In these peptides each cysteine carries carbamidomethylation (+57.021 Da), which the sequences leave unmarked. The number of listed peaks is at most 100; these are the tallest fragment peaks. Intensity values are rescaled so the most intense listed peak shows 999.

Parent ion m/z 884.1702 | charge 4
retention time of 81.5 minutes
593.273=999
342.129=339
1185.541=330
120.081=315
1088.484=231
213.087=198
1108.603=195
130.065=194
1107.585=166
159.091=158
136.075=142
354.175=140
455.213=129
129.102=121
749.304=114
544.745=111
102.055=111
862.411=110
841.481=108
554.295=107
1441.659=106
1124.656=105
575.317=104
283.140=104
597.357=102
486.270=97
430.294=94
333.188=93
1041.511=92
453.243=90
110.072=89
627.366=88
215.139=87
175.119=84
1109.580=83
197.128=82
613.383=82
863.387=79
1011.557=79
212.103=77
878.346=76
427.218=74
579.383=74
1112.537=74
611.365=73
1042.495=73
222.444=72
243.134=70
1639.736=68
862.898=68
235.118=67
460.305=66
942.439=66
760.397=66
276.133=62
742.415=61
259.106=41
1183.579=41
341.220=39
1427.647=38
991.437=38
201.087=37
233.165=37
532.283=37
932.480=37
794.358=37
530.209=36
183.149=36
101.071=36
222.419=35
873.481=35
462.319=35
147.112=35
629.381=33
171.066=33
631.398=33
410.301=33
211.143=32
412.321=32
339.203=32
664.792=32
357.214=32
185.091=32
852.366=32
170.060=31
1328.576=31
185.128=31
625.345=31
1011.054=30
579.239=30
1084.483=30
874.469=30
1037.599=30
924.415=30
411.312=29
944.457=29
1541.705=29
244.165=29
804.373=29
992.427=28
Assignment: LGLGIDEDEVAAEEPNAAVPDEIPPLEGDEDASR via the M+1 peak, highly likely, 90%
Modifications: none
Backbone bonds with an ion: 15 of 33
Protein match: Heat shock protein HSP 90-beta (HSP90AB1, P08238)
Protein positions: 686-719
Measured neutral mass: 3532.652 Da (M+1 peak)
Fragment assignments: 102.055 is imm(E), 175.119 is y1, 283.140 is internal PNA, 333.188 is y3, 339.203 is internal AAVP, 341.220 is b4, 342.129 is internal PDE, 354.175 is internal PNAA, 453.243 is internal PNAAV, 455.213 is internal PDEI, 544.745 is y10²⁺, 593.273 is y11²⁺, 749.304 is y7, 878.346 is y8, 924.415 is b9-H2O, 942.439 is b9, 991.437 is y9, 1041.511 is b10, 1088.484 is y10, 1112.537 is b11, 1183.579 is b12, 1185.541 is y11, 1427.647 is y13, 1441.659 is b14, 1639.736 is y15

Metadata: Sample source (organism): Homo sapiens. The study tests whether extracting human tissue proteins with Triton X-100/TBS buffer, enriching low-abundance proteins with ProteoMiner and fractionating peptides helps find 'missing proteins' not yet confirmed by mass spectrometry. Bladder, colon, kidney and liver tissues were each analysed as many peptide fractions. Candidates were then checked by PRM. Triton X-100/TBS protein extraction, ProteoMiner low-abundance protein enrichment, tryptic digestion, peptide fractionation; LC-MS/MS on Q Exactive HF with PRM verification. Conditions of this sample: material: liver tissue; method: LC-MS/MS, Q Exactive HF. Proteins were cut into peptides with trypsin. Fragmentation technique: HCD.